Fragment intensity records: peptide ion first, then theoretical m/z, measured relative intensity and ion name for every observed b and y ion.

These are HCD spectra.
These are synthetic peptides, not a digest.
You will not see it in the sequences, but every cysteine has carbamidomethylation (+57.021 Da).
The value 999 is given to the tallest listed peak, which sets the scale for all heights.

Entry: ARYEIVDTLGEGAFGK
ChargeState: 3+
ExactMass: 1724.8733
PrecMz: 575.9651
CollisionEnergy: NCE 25
mass: [147.113,204.134,351.203,366.706,389.708,424.219,474.743,479.261,520.251,531.285,559.796,608.304,633.336,665.325,732.404,778.409,847.431,879.457,948.479,994.484]
intensity: [33,50,61,40,17,47,225,149,59,19,13,102,240,999,158,145,162,62,318,106]
label: ["y(1)+","y(2)+","y(3)+","b(6)++","y(8)++","b(7)++","b(8)++","y(5)+","b(4)+","b(9)++","b(10)++","y(6)+","b(5)+","y(7)+","b(6)+","y(8)+","b(7)+","y(9)+","b(8)+","y(10)+"]

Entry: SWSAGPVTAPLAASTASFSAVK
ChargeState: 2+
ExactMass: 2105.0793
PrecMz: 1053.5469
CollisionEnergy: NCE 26
mass: [147.113,274.119,361.151,404.250,489.209,586.262,625.343,638.351,685.330,709.388,786.378,809.446,810.436,837.957,857.415,873.475,897.468,916.991,968.505,1039.542,1209.626,1249.679,1320.716,1421.763,1520.832,1617.885,1674.906]
intensity: [21,72,51,32,67,21,19,41,67,40,61,125,73,97,91,48,104,51,129,93,17,999,273,283,21,143,82]
label: ["y(1)+","b(2)+","b(3)+","y(4)+","b(5)+","b(6)+","y(13)++","y(6)+","b(7)+","y(7)+","b(8)+","y(17)++","y(8)+","y(18)++","b(9)+","y(19)++","y(9)+","y(20)++","y(10)+","y(11)+","b(13)+","y(13)+","y(14)+","y(15)+","y(16)+","y(17)+","y(18)+"]

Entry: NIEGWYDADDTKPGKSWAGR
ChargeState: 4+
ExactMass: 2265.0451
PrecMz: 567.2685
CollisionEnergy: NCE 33
mass: [175.119,228.134,232.140,288.648,303.178,352.696,357.177,363.205,381.206,414.198,429.733,439.890,463.569,489.257,493.780,501.911,544.304,556.266,576.289,600.278,601.817,659.331,694.849,704.384,752.363,761.405,833.895,858.458,926.934,955.445,986.553,1087.601,1202.628]
intensity: [105,369,60,10,136,39,67,25,28,26,360,16,28,114,114,30,191,67,221,31,178,202,304,58,390,100,287,999,17,26,44,38,14]
label: ["y(1)+","b(2)+","y(2)+","y(5)++","y(3)+","y(6)++","b(3)+","y(10)+++","y(7)++","b(4)+","y(8)++","y(12)+++","y(13)+++","y(4)+","y(9)++","y(14)+++","y(10)++","y(15)+++","y(5)+","b(5)+","y(11)++","y(12)++","y(13)++","y(6)+","y(14)++","y(7)+","y(15)++","y(8)+","y(16)++","y(17)++","y(9)+","y(10)+","y(11)+"]

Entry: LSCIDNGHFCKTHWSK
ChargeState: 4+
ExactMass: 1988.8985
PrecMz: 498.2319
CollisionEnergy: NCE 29
mass: [147.113,201.123,234.145,420.224,467.888,474.238,506.230,543.925,547.266,557.283,597.268,626.279,644.306,658.331,701.328,758.841,815.383,946.456]
intensity: [255,229,66,93,64,36,182,154,52,83,426,339,121,49,260,999,684,69]
label: ["y(1)+","b(2)+","y(2)+","y(3)+","y(11)+++","b(4)+","y(12)+++","y(13)+++","y(8)++","y(4)+","y(14)+++","y(15)+++","y(10)++","y(5)+","y(11)++","y(12)++","y(13)++","y(7)+"]

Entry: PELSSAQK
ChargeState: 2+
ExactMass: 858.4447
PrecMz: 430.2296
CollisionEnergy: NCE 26
mass: [147.113,227.103,514.251,520.273,633.357,762.399]
intensity: [254,622,135,234,999,645]
label: ["y(1)+","b(2)+","b(5)+","y(5)+","y(6)+","y(7)+"]

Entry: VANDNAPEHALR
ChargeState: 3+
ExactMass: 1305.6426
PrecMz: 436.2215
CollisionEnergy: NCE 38
mass: [171.113,175.119,248.653,288.203,359.240,361.701,397.219,474.712,496.299,625.342,722.394,793.432,907.474,1022.501]
intensity: [162,225,113,79,187,295,46,25,371,155,999,170,114,48]
label: ["b(2)+","y(1)+","y(4)++","y(2)+","y(3)+","y(6)++","y(7)++","b(9)++","y(4)+","y(5)+","y(6)+","y(7)+","y(8)+","y(9)+"]

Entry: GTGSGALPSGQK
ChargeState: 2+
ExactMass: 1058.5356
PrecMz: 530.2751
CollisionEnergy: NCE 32
mass: [147.113,159.076,216.098,275.171,303.130,315.184,332.193,419.225,422.730,516.278,544.273,629.362,700.399,757.420,844.452,901.474]
intensity: [24,140,29,8,31,14,53,48,6,999,4,290,134,292,116,266]
label: ["y(1)+","b(2)+","b(3)+","y(2)+","b(4)+","y(6)++","y(3)+","y(4)+","y(9)++","y(5)+","b(7)+","y(6)+","y(7)+","y(8)+","y(9)+","y(10)+"]

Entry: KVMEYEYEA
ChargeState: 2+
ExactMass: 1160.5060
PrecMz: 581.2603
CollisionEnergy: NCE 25
mass: [219.098,359.211,382.161,488.254,651.317,780.360,943.423,1072.466]
intensity: [127,103,82,97,150,844,999,358]
label: ["y(2)+","b(3)+","y(3)+","b(4)+","b(5)+","b(6)+","b(7)+","b(8)+"]

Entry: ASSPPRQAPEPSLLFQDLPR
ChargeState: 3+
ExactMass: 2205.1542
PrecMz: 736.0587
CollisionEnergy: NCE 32
mass: [159.076,175.119,272.172,385.256,388.208,398.209,446.735,500.283,501.293,511.257,593.335,603.299,628.341,659.841,706.383,716.383,724.374,775.410,795.411,888.494,932.507,981.034,1001.578,1021.506,1024.550,1088.610,1185.663,1205.591,1318.675,1431.759]
intensity: [41,146,377,416,60,46,29,328,90,26,202,70,434,54,30,52,50,999,292,533,56,158,166,638,82,119,279,61,82,44]
label: ["b(2)+","y(1)+","y(2)+","y(3)+","y(6)++","b(8)++","b(9)++","y(4)+","y(8)++","b(10)++","y(10)++","b(12)++","y(5)+","b(13)++","y(12)++","b(14)++","b(7)+","y(6)+","b(8)+","y(7)+","y(16)++","y(17)++","y(8)+","b(10)+","y(18)++","y(9)+","y(10)+","b(12)+","b(13)+","b(14)+"]

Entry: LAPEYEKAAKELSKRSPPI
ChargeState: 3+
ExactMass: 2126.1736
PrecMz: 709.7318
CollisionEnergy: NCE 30
mass: [185.128,229.155,326.207,449.279,513.801,569.341,577.848,613.367,672.364,712.933,777.454,784.468,858.986,897.552,923.507,972.033,1007.552,1026.594]
intensity: [244,180,87,73,51,61,38,50,315,122,165,113,377,49,202,999,51,52]
label: ["b(2)+","y(2)+","y(3)+","y(8)++","y(9)++","y(5)+","y(10)++","y(11)++","b(12)++","y(13)++","y(14)++","y(7)+","y(15)++","y(8)+","y(16)++","y(17)++","y(18)++","y(9)+"]

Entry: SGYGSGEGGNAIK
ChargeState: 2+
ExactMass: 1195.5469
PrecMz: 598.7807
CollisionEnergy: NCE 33
mass: [145.061,147.113,260.197,308.124,331.234,344.685,365.146,416.712,445.277,452.178,502.298,526.754,559.320,688.362,745.384,832.416,889.437,937.365,1052.501,1109.522]
intensity: [94,129,72,145,53,7,80,13,23,28,56,78,333,116,454,418,999,15,50,9]
label: ["b(2)+","y(1)+","y(2)+","b(3)+","y(3)+","y(7)++","b(4)+","y(9)++","y(4)+","b(5)+","y(5)+","y(11)++","y(6)+","y(7)+","y(8)+","y(9)+","y(10)+","b(11)+","y(11)+","y(12)+"]

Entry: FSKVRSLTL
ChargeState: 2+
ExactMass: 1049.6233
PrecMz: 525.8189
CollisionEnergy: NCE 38
mass: [132.102,233.150,235.108,309.690,353.206,363.203,408.769,409.748,452.285,460.272,462.271,589.367,618.372,688.435,705.404,816.530,818.488,903.562,919.536]
intensity: [239,346,111,27,34,21,139,41,150,48,55,307,42,999,93,762,160,925,73]
label: ["y(1)+","y(2)+","b(2)+","b(5)++","b(6)++","b(3)+","y(7)++","b(7)++","y(8)++","b(8)++","b(4)+","y(5)+","b(5)+","y(6)+","b(6)+","y(7)+","b(7)+","y(8)+","b(8)+"]